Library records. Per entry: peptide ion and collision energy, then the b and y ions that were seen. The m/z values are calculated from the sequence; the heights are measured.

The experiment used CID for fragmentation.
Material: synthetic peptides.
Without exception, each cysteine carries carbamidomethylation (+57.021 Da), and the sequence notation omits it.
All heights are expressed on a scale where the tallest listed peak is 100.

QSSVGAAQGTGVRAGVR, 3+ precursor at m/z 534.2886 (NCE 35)
166.108 | 1 (y3^2); 175.119 | 2 (y1); 216.098 | 3 (b2); 274.187 | 1 (y2); 279.677 | 1 (y5^2); 303.130 | 1 (b3); 329.211 | 2 (y6^2); 331.209 | 1 (y3); 357.722 | 6 (y7^2); 402.198 | 5 (b4);
402.246 | 5 (y4); 408.246 | 2 (y8^2); 436.757 | 20 (y9^2); 459.220 | 2 (b5); 500.786 | 25 (y10^2); 530.257 | 3 (b6); 536.305 | 2 (y11^2); 558.347 | 2 (y5); 571.823 | 16 (y12^2); 600.310 | 100 (b13^2);
600.334 | 100 (y13^2); 601.294 | 55 (b7); 635.829 | 2 (b14^2); 649.868 | 15 (y14^2); 657.415 | 3 (y6); 664.339 | 2 (b15^2); 693.384 | 46 (y15^2); 713.873 | 3 (b16^2); 714.437 | 3 (y7); 729.353 | 2 (b8);
736.900 | 8 (y16^2); 786.374 | 1 (b9); 815.485 | 1 (y8); 872.506 | 1 (y9); 887.422 | 1 (b10); 944.443 | 1 (b11); 1071.602 | 1 (y11); 1298.729 | 1 (y14)

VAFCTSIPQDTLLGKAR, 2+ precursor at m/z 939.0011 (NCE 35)
318.181 | 1 (b3); 374.251 | 1 (y3); 431.272 | 3 (y4); 437.261 | 1 (y8^2); 478.212 | 1 (b4); 501.291 | 1 (y9^2); 544.357 | 2 (y5); 549.817 | 1 (y10^2); 579.260 | 1 (b5); 606.359 | 1 (y11^2);
649.875 | 1 (y12^2); 657.441 | 1 (y6); 666.292 | 1 (b6); 700.399 | 1 (y13^2); 758.488 | 10 (y7); 779.376 | 3 (b7); 780.414 | 4 (y14^2); 816.427 | 1 (b15^2); 851.945 | 1 (b16^2); 853.948 | 5 (y15^2);
873.515 | 2 (y8); 876.428 | 1 (b8); 889.467 | 2 (y16^2); 1001.574 | 1 (y9); 1004.487 | 1 (b9); 1098.627 | 100 (y10); 1119.514 | 1 (b10); 1211.711 | 5 (y11); 1220.562 | 1 (b11); 1298.743 | 7 (y12);
1333.646 | 1 (b12); 1399.790 | 4 (y13); 1446.730 | 1 (b13); 1503.751 | 1 (b14); 1559.821 | 1 (y14); 1631.846 | 1 (b15); 1702.883 | 1 (b16); 1706.889 | 1 (y15)

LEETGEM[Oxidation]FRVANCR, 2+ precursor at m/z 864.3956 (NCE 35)
243.134 | 1 (b2); 335.150 | 4 (y2); 372.177 | 3 (b3); 449.193 | 8 (y3); 461.737 | 4 (y7^2); 473.224 | 1 (b4); 520.230 | 15 (y4); 530.246 | 2 (b5); 535.255 | 22 (y8^2); 555.250 | 1 (b9^2);
599.776 | 2 (y9^2); 619.298 | 21 (y5); 628.287 | 4 (y10^2); 640.303 | 2 (b11^2); 659.288 | 4 (b6); 678.811 | 75 (y11^2); 697.324 | 5 (b12^2); 743.332 | 100 (y12^2); 775.399 | 8 (y6); 806.324 | 5 (b7);
807.854 | 6 (y13^2); 922.468 | 2 (y7); 953.392 | 1 (b8); 1069.503 | 2 (y8); 1109.493 | 8 (b9); 1198.546 | 1 (y9); 1208.562 | 6 (b10); 1255.567 | 1 (y10); 1279.599 | 5 (b11); 1356.615 | 1 (y11);
1393.642 | 5 (b12); 1485.657 | 1 (y12); 1553.672 | 5 (b13)

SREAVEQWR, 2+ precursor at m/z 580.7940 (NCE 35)
175.119 | 12 (y1); 244.140 | 18 (b2); 272.148 | 3 (b5^2); 309.653 | 1 (y4^2); 359.188 | 1 (y5^2); 361.198 | 18 (y2); 373.183 | 16 (b3); 394.706 | 1 (y6^2); 400.698 | 1 (b7^2); 444.220 | 12 (b4);
459.227 | 2 (y7^2); 489.257 | 98 (y3); 493.738 | 3 (b8^2); 537.278 | 6 (y8^2); 543.289 | 38 (b5); 618.299 | 49 (y4); 672.331 | 100 (b6); 717.368 | 38 (y5); 788.405 | 57 (y6); 800.390 | 68 (b7);
917.448 | 78 (y7); 986.469 | 35 (b8)

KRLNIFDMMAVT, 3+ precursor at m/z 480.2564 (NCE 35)
143.105 | 1 (b2^2); 219.134 | 2 (y2); 285.203 | 1 (b2); 313.211 | 1 (b5^2); 386.745 | 2 (b6^2); 421.212 | 1 (y4); 444.259 | 2 (b7^2); 509.779 | 1 (b8^2); 512.330 | 1 (b4); 552.252 | 1 (y5);
575.299 | 3 (b9^2); 610.818 | 33 (b10^2); 625.414 | 1 (b5); 655.833 | 1 (y11^2); 660.352 | 100 (b11^2); 667.279 | 1 (y6); 772.483 | 1 (b6); 814.347 | 1 (y7); 887.510 | 1 (b7); 1018.550 | 1 (b8)

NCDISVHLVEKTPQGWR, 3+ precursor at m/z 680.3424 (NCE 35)
275.081 | 10 (b2); 322.169 | 3 (y5^2); 361.198 | 1 (y2); 372.693 | 6 (y6^2); 390.108 | 8 (b3); 413.679 | 1 (b7^2); 418.220 | 1 (y3); 436.741 | 3 (y7^2); 470.221 | 3 (b8^2); 501.262 | 3 (y8^2);
503.192 | 5 (b4); 519.755 | 1 (b9^2); 546.278 | 4 (y4); 550.796 | 6 (y9^2); 584.277 | 7 (b10^2); 590.224 | 9 (b5); 607.338 | 8 (y10^2); 643.331 | 33 (y5); 648.324 | 13 (b11^2); 675.867 | 1 (y11^2);
689.292 | 2 (b6); 698.848 | 6 (b12^2); 725.402 | 7 (y12^2); 744.379 | 11 (y6); 747.375 | 2 (b13^2); 768.918 | 44 (y13^2); 811.404 | 2 (b14^2); 825.460 | 34 (y14^2); 826.351 | 6 (b7); 839.914 | 1 (b15^2);
872.474 | 5 (y7); 882.973 | 100 (y15^2); 932.954 | 2 (b16^2); 939.435 | 2 (b8); 962.989 | 2 (y16^2); 1001.516 | 4 (y8); 1038.504 | 3 (b9); 1100.585 | 4 (y9); 1167.546 | 4 (b10); 1213.669 | 2 (y10);
1295.641 | 1 (b11); 1350.728 | 1 (y11)

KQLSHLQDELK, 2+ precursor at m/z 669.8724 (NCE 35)
257.161 | 4 (b2); 260.197 | 21 (y2); 297.672 | 1 (b5^2); 354.214 | 1 (b6^2); 370.245 | 9 (b3); 373.208 | 1 (y6^2); 389.239 | 19 (y3); 418.243 | 2 (b7^2); 441.738 | 4 (y7^2); 457.277 | 8 (b4);
475.756 | 9 (b8^2); 485.254 | 3 (y8^2); 504.266 | 17 (y4); 540.278 | 28 (b9^2); 541.796 | 7 (y9^2); 594.336 | 14 (b5); 605.825 | 100 (y10^2); 632.325 | 19 (y5); 707.420 | 15 (b6); 745.409 | 24 (y6);
835.478 | 13 (b7); 882.468 | 33 (y7); 950.505 | 52 (b8); 969.500 | 54 (y8); 1079.548 | 49 (b9); 1082.584 | 60 (y9); 1192.632 | 29 (b10); 1210.643 | 17 (y10)

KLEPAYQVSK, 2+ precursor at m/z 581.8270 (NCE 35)
234.145 | 8 (y2); 242.186 | 6 (b2); 270.163 | 1 (b5^2); 333.213 | 4 (y3); 348.190 | 1 (y6^2); 371.229 | 28 (b3); 396.716 | 4 (y7^2); 415.724 | 2 (b7^2); 461.237 | 5 (y8^2); 461.272 | 5 (y4);
465.258 | 1 (b8^2); 468.282 | 1 (b4); 517.779 | 3 (y9^2); 539.319 | 2 (b5); 624.335 | 2 (y5); 695.372 | 2 (y6); 702.382 | 5 (b6); 792.425 | 100 (y7); 830.441 | 6 (b7); 921.468 | 42 (y8);
929.509 | 16 (b8); 1016.541 | 11 (b9); 1034.552 | 41 (y9)

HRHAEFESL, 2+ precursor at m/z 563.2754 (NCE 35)
219.134 | 8 (y2); 251.635 | 1 (b4^2); 294.167 | 19 (b2); 316.157 | 5 (b5^2); 348.177 | 3 (y3); 389.691 | 17 (b6^2); 416.695 | 1 (y7^2); 431.226 | 6 (b3); 454.212 | 100 (b7^2); 495.245 | 7 (y4);
497.728 | 74 (b8^2); 502.263 | 12 (b4); 624.288 | 2 (y5); 631.306 | 29 (b5); 695.325 | 2 (y6); 778.374 | 12 (b6); 832.384 | 18 (y7); 907.417 | 12 (b7); 988.485 | 3 (y8); 994.449 | 1 (b8)

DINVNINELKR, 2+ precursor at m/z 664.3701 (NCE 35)
229.118 | 10 (b2); 303.214 | 3 (y2); 330.195 | 1 (y5^2); 343.161 | 30 (b3); 386.737 | 1 (y6^2); 416.298 | 10 (y3); 442.230 | 14 (b4); 443.759 | 6 (y7^2); 493.293 | 12 (y8^2); 545.341 | 7 (y4);
550.315 | 85 (y9^2); 556.273 | 6 (b5); 577.314 | 1 (b10^2); 606.857 | 31 (y10^2); 659.383 | 19 (y5); 669.357 | 2 (b6); 772.468 | 23 (y6); 783.400 | 1 (b7); 886.510 | 100 (y7); 912.442 | 4 (b8);
985.579 | 22 (y8); 1025.526 | 3 (b9); 1099.622 | 15 (y9); 1153.621 | 1 (b10); 1212.706 | 1 (y10)

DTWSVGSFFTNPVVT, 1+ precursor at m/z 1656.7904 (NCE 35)
529.298 | 1 (y5); 589.262 | 1 (b5); 646.283 | 2 (b6); 733.315 | 1 (b7); 777.414 | 8 (y7); 880.384 | 3 (b8); 924.483 | 3 (y8); 1011.515 | 2 (y9); 1027.452 | 5 (b9); 1068.536 | 17 (y10);
1128.500 | 7 (b10); 1167.604 | 4 (y11); 1242.543 | 37 (b11); 1254.636 | 8 (y12); 1339.595 | 2 (b12); 1438.664 | 23 (b13); 1440.716 | 10 (y13); 1537.732 | 100 (b14); 1541.763 | 1 (y14)